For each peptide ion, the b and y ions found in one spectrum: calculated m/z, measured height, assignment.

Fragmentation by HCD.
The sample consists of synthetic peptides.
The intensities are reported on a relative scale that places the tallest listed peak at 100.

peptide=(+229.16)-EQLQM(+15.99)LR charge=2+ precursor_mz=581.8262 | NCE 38
175.1190 100 y1
288.2030 15 y2
359.2128 34 b1
435.2384 3 y3
487.2714 55 b2
563.2970 2 y4
600.3555 44 b3
676.3810 1 y5
728.4140 52 b4
804.4396 2 y6
875.4494 8 b5
988.5335 2 b6

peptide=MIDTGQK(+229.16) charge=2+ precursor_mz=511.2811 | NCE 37
245.1318 25 b2
331.7054 3 y4 2+
360.1588 17 b3
376.2757 67 y1
461.2065 2 b4
504.3343 32 y2
561.3558 76 y3
662.4034 56 y4
777.4304 100 y5
890.5145 3 y6

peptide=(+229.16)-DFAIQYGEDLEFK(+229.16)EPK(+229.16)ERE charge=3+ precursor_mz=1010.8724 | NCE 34
304.1616 17 y2
345.1971 100 b1
444.2610 14 y5 2+
492.2656 36 b2
508.7823 3 y6 2+
563.3027 81 b3
676.3867 44 b4
687.4113 11 y7 2+
760.9455 25 y8 2+
804.4453 44 b5
825.4668 8 y9 2+
882.0088 58 y10 2+
887.5148 61 y5
939.5223 14 y11 2+
967.5087 17 b6
1008.0300 8 b13 2+
1016.5574 11 y6
1024.5302 6 b7
1032.5543 11 y13 2+
1072.5513 8 b14 2+
1114.0859 8 y14 2+
1153.5728 6 b8
1178.1152 8 y15 2+
1234.6573 6 y16 2+
1268.5996 17 b9
1270.1759 8 y17 2+
1343.7101 8 y18 2+
1520.8837 6 y8

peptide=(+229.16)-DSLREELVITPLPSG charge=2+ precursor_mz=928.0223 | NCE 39
163.0713 6 y2
260.1241 100 y3
345.1971 36 b1
373.2082 3 y4
432.2292 8 b2
536.7955 37 b7 2+
545.3132 4 b3
586.3297 53 b8 2+
642.8717 29 b9 2+
684.3926 29 y7
693.3955 22 b10 2+
741.9219 12 b11 2+
798.4639 7 b12 2+
959.4995 13 b6
1072.5836 11 b7
1154.6304 9 y11
1171.6520 16 b8
1284.7361 5 b9
1385.7838 8 b10

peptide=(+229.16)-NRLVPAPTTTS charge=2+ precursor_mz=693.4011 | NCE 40
106.0499 7 y1
207.0975 43 y2
308.1452 8 y3
344.2131 11 b1
405.2634 58 b5 2+
409.1929 6 y4
440.7820 100 b6 2+
489.3083 67 b7 2+
500.3142 40 b2
506.2457 39 y5
539.8322 61 b8 2+
577.2828 4 y6
590.3560 25 b9 2+
613.3983 25 b3
640.8798 8 b10 2+
674.3356 12 y7
712.4667 43 b4
809.5195 12 b5
880.5566 74 b6
1078.6571 10 b8

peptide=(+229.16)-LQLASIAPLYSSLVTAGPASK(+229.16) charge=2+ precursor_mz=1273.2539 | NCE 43
343.2543 59 b1
376.2757 26 y1
463.3078 28 y2
471.3128 100 b2
534.3448 3 y3
584.3969 53 b3
631.3976 35 y4
655.4340 67 b4
688.4191 46 y5
742.4661 83 b5
759.4562 19 y6
855.5501 24 b6
860.5039 22 y7
926.5872 36 b7
959.5723 7 y8
1023.6400 1 b8
1072.6564 2 y9
1136.7241 4 b9
1159.6884 2 y10
1246.7205 2 y11
1619.9205 1 y14

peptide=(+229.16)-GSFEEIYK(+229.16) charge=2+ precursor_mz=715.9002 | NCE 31
287.1917 26 b1
374.2237 33 b2
376.2757 64 y1
521.2921 17 b3
539.3391 90 y2
650.3347 62 b4
652.4232 59 y3
779.3773 100 b5
781.4657 55 y4
892.4614 87 b6
910.5083 28 y5
1055.5247 53 b7
1057.5768 25 y6
1144.6088 23 y7

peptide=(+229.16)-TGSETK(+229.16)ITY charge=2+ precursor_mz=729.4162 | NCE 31
283.1288 3 y2
331.2179 20 b1
388.2393 7 b2
475.2714 8 b3
531.8134 68 b6 2+
588.3555 100 b7 2+
604.3140 27 b4
638.8793 93 b8 2+
705.3616 11 b5
753.4708 10 y4
854.5185 23 y5
983.5611 6 y6
1062.6195 2 b6
1070.5931 7 y7
1127.6146 29 y8

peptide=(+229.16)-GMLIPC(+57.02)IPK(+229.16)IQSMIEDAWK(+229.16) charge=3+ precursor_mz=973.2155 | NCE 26
376.2757 17 y1
531.3162 33 b3
633.3922 33 y3
644.4003 83 b4
952.5394 50 y12 2+
964.5504 17 b13 2+
1137.6232 100 y15 2+
1143.1272 33 b16 2+

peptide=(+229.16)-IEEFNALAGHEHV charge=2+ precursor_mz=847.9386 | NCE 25
255.1452 50 y2
343.2543 9 b1
384.1878 15 y3
472.2969 7 b2
521.2466 6 y4
578.2681 18 y5
601.3395 5 b3
649.3052 11 y6
656.3484 13 b10 2+
720.8697 67 b11 2+
762.3893 6 y7
789.3991 100 b12 2+
933.4879 10 b6
1046.5720 15 b7
1117.6091 13 b8
1174.6306 11 b9
1223.5803 4 y11
1352.6229 6 y12
1440.7321 16 b11

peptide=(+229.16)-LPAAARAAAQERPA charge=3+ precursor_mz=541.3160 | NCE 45
187.1077 100 y2
343.2088 27 y3
405.2634 20 b6 2+
440.7820 4 b7 2+
472.2514 11 y4
476.3005 15 b8 2+
511.3441 9 b3
511.8191 31 b9 2+
575.8483 27 b10 2+
582.3813 69 b4
600.3100 21 y5
640.3696 28 b11 2+
653.4184 17 b5
671.3471 36 y6
742.3842 38 y7
813.4213 42 y8

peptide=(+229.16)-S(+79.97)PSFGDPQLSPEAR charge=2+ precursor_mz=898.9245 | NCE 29
175.1190 7 y1
246.1561 10 y2
397.1686 38 b1
472.2514 6 y4
559.2834 6 y5
581.2534 1 b3
672.3675 2 y6
700.8439 1 y13 2+
728.3218 1 b4
785.3433 1 b5
897.4789 100 y8
900.3702 41 b6
1012.5058 1 y9
1069.5272 3 y10
1216.5957 2 y11
1238.5656 1 b9
1400.6804 19 y13

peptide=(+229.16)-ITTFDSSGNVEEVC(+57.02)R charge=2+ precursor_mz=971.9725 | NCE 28
175.1190 26 y1
335.1496 11 y2
343.2543 100 b1
434.2180 30 y3
444.3019 35 b2
545.3496 26 b3
563.2606 31 y4
692.3032 7 y5
692.4180 14 b4
791.3716 5 y6
807.4450 88 b5
894.4770 8 b6
905.4146 4 y7
962.4360 12 y8
981.5090 7 b7
1038.5305 3 b8
1049.4680 7 y9
1136.5001 58 y10
1152.5735 8 b9
1251.5270 11 y11
1398.5955 6 y12
1499.6431 6 y13
1509.7271 5 b12
1600.6908 10 y14
1608.7954 2 b13

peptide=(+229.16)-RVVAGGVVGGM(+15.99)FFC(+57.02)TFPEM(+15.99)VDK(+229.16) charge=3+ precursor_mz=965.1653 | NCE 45
193.6393 2 b1 2+
376.2757 100 y1
385.2477 12 b6 2+
386.2713 15 b1
434.7820 25 b7 2+
484.3161 23 b8 2+
485.3397 3 b2
491.3027 41 y2
512.8269 40 b9 2+
541.3376 98 b10 2+
584.4081 5 b3
590.3711 25 y3
614.8553 26 b11 2+
655.4453 4 b4
688.3895 4 b12 2+
712.4667 4 b5
737.4065 5 y4
769.4882 21 b6
868.5566 32 b7
963.5018 3 y6
967.6250 12 b8
1024.6465 9 b9
1081.6680 34 b10
1228.7034 5 b11